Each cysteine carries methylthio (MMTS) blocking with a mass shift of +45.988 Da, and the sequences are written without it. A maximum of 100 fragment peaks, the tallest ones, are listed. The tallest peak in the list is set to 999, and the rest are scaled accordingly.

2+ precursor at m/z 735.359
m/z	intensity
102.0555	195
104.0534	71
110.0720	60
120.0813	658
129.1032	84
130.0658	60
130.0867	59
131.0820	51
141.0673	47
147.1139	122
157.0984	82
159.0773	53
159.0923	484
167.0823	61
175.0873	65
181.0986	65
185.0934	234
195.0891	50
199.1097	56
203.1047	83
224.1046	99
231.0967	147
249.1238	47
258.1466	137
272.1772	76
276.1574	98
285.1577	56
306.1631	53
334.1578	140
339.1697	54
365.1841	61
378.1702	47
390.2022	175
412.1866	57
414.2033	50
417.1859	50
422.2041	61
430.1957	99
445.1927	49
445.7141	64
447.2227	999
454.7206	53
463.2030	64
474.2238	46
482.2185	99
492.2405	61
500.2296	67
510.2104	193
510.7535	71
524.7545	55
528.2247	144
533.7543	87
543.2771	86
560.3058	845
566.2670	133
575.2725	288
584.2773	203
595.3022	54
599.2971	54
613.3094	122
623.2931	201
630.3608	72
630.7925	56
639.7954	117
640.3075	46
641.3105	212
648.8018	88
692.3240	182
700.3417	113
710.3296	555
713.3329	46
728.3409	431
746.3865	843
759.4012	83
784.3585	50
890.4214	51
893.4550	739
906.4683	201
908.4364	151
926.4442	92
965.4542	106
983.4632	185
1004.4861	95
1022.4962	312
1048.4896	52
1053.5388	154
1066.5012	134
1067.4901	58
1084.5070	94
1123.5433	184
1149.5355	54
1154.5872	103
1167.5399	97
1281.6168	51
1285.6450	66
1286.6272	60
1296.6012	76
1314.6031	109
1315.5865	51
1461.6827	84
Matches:
  SPMTFFETTPVGR - 90%
Formula: C66H100N16O20S
Calculated monoisotopic mass: 1468.7021 Da
Taxon: Saccharomyces cerevisiae
Order taken from the database: S1-P2, T8-R13
Peak identities: 630.36 = y6, 759.40 = y7, 906.47 = y8, 1053.54 = y9, 1154.59 = y10, 1285.65 = y11, 185.09 = b2, 417.19 = b4, 167.08 = b2-18, 157.10 = a2, 102.06 = immonium E, 104.05 = immonium M, 120.08 = immonium F

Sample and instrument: In terms of species, the sample is from Saccharomyces cerevisiae. Percoll-gradient purified mitochondria from YPGlyA-grown cells, guanidine lysis, acetone precipitation, tryptic digestion; Evosep One with Orbitrap Exploris 480, DDA positive mode; searches include phosphoadenosine (HKSTY) and phosphorylation variable modifications. The peptides come from proteins digested with trypsin.